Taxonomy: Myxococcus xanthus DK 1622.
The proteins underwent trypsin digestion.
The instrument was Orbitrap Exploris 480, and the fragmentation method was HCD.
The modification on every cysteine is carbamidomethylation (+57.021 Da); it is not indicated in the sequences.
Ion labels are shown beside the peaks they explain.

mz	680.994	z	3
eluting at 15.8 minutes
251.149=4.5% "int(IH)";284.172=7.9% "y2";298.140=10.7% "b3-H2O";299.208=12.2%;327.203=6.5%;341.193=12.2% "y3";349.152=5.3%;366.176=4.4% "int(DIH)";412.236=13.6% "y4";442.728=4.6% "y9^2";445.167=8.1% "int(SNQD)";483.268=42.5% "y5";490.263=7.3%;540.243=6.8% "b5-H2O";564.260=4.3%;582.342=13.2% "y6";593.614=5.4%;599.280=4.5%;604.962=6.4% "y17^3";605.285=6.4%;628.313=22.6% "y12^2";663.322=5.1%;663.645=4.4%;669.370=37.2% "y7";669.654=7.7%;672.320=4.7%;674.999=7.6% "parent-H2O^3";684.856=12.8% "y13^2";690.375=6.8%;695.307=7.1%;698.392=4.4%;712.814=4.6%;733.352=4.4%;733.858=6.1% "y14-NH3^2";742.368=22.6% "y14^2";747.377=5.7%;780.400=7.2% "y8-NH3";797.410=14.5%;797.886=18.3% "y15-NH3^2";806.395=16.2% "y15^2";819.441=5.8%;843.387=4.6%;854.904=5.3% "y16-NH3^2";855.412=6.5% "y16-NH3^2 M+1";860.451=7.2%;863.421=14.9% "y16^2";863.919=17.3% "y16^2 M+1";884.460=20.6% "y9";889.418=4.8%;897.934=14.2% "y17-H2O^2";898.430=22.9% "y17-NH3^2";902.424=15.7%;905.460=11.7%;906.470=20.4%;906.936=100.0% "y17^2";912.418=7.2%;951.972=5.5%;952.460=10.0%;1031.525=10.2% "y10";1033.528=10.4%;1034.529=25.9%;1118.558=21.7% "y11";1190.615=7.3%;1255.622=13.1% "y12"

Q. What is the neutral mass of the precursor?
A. 2039.960 Da; that is (m/z − 1.00728) times 3.

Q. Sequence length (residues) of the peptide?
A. Residues: 19.

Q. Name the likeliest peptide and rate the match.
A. EVSNQDIHSFSQSVAAGHK
Conf.: firm, 99%